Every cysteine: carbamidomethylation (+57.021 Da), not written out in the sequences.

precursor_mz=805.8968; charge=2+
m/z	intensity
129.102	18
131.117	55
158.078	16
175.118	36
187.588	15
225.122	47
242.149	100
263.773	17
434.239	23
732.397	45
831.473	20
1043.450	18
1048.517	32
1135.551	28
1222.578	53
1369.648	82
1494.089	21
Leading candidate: IQFSSGCVANLTASR
Confidence: very strong
Modified residues: only the fixed ones; Precursor error: -5.7 ppm; Share of listed intensity explained: 75%; Backbone bonds with an ion: 8 of 14; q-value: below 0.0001
Peak identities: y1 (175.118) | y4 (434.239) | y7 (732.397) | y8 (831.473) | y10 (1048.517) | y11 (1135.551) | y12 (1222.578) | y13 (1369.648) | b2 (242.149) | b2-NH3 (225.122)

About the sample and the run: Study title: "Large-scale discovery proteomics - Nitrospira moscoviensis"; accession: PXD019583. Species sampled: Nitrospira moscoviensis. Conditions of this sample: run type: fraction series; strain: M-1; genome: NZ_CP011801.1; material: cells; medium: NOB mineral salts medium with nitrite; setting: membrane bioreactor, steady state; extract: soluble protein fraction, high pH reversed-phase fractionated; fraction: high pH fraction 8. Digested with trypsin. The data come from Q Exactive.